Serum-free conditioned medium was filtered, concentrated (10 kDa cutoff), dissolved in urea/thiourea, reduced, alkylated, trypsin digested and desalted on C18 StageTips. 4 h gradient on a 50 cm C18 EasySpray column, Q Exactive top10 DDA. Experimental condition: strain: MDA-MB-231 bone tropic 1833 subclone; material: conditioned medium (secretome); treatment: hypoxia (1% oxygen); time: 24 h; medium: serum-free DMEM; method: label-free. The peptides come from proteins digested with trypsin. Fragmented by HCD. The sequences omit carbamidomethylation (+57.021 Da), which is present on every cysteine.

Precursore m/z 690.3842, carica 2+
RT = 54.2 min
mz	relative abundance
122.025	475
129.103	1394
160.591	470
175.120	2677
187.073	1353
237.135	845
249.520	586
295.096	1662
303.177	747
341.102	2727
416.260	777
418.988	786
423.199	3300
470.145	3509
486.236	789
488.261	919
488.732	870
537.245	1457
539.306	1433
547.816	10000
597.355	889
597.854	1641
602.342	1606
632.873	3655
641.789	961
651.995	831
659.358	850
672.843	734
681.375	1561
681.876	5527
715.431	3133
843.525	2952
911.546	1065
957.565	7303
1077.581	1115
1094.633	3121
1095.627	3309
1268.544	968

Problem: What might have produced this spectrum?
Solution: DAVHNKLWLQR [99%]

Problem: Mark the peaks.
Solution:
mz,ion
175.120,y1
303.177,y2
416.260,y3
602.342,y4
715.431,y5
843.525,y6
957.565,y7
1094.633,y8
547.816,y8²⁺
597.355,y9²⁺
632.873,y10²⁺
187.073,b2
423.199,b4
537.245,b5
1077.581,b9
539.306,b9²⁺
681.375,prec-H2O²⁺
681.876,prec-NH3²⁺
237.135,VH internal
1095.627,y8 13C